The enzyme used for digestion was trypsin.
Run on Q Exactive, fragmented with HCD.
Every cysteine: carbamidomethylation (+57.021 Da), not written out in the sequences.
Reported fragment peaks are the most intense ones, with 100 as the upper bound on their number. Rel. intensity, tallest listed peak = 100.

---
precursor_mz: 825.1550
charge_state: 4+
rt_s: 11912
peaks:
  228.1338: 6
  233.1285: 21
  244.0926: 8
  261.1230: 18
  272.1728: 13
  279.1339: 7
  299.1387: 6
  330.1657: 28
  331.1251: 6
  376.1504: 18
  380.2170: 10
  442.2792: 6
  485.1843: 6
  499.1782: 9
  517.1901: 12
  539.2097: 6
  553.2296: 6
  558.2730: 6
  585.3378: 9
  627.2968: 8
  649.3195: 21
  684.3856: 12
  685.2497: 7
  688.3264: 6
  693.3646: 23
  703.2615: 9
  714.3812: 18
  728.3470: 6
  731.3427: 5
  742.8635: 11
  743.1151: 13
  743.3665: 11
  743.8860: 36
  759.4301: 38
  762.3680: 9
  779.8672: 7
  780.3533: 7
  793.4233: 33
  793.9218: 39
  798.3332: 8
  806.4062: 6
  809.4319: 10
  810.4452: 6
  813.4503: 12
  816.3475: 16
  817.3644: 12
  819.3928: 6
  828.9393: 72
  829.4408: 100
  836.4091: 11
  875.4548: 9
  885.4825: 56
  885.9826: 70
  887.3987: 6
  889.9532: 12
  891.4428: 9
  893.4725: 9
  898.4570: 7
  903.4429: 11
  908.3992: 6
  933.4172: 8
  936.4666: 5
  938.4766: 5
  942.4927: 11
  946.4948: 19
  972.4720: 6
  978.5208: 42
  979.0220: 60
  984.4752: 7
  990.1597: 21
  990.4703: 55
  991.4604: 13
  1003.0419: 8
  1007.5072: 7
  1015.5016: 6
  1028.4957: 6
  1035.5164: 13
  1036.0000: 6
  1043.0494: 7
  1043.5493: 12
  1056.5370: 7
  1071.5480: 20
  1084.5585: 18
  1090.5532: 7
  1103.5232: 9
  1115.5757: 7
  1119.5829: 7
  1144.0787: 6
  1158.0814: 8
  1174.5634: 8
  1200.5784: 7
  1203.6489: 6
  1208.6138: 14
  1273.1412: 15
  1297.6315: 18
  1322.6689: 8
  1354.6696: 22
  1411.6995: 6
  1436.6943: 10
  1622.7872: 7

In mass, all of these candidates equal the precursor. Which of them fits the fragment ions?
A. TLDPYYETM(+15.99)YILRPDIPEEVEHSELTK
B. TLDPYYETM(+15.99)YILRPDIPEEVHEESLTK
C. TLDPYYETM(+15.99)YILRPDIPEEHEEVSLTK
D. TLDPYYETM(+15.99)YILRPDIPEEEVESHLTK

Choice D (TLDPYYETM(+15.99)YILRPDIPEEEVESHLTK).

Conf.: confident, 99%
Matched peaks:
585.3378 → y5
714.3812 → y6
813.4503 → y7
942.4927 → y8
1071.5480 → y9
1200.5784 → y10
1297.6315 → y11
649.3195 → y11^2+
1622.7872 → y14
889.9532 → y15^2+
946.4948 → y16^2+
1003.0419 → y17^2+
1084.5585 → y18^2+
1158.0814 → y19^2+
1208.6138 → y20^2+
1273.1412 → y21^2+
1354.6696 → y22^2+
903.4429 → y22^3+
990.1597 → y24^3+
742.8635 → y24^4+
1028.4957 → y25^3+
330.1657 → b3
1322.6689 → y22-CH4SO^2+
376.1504 → int DPY
553.2296 → int PYYE
743.1151 → y24^4+ isotope
743.3665 → y24^4+ 2nd isotope
Looks chimeric with: ADGSGEWLAVTPESVVDPFRPSR/3 at m/z 824.74, with b3 244.0926, b4 331.1251, b6 517.1901, y6 759.4301, b9 887.3987